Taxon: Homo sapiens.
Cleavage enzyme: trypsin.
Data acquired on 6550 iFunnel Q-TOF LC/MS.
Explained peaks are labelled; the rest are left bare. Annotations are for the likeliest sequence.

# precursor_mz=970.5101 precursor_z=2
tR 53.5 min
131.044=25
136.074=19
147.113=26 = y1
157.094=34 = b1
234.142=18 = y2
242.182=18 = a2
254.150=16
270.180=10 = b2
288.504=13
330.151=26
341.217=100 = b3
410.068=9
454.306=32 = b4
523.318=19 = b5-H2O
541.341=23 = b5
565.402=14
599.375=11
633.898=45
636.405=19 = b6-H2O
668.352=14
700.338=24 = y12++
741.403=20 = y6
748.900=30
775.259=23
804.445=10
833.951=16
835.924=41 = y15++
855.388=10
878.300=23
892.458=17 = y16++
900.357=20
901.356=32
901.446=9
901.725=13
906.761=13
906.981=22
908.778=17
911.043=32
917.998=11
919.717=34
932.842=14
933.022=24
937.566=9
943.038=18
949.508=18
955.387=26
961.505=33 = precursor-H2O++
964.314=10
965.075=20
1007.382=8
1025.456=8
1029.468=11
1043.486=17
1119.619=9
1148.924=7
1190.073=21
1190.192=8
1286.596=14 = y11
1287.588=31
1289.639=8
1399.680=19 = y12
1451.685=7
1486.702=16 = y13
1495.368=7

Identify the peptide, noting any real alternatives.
{"(carb)-LIALSIDSVEDHLAWSK": "90%"}

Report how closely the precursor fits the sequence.
Expected m/z 970.5098; deviation +0.3 ppm.

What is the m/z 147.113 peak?
m/z 147.113: y1, the last residue (K), charge 1+.

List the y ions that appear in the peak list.
y1, y2, y6, y11, y12, y13, y15 and y16.

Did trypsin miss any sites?
Missed cleavages: none.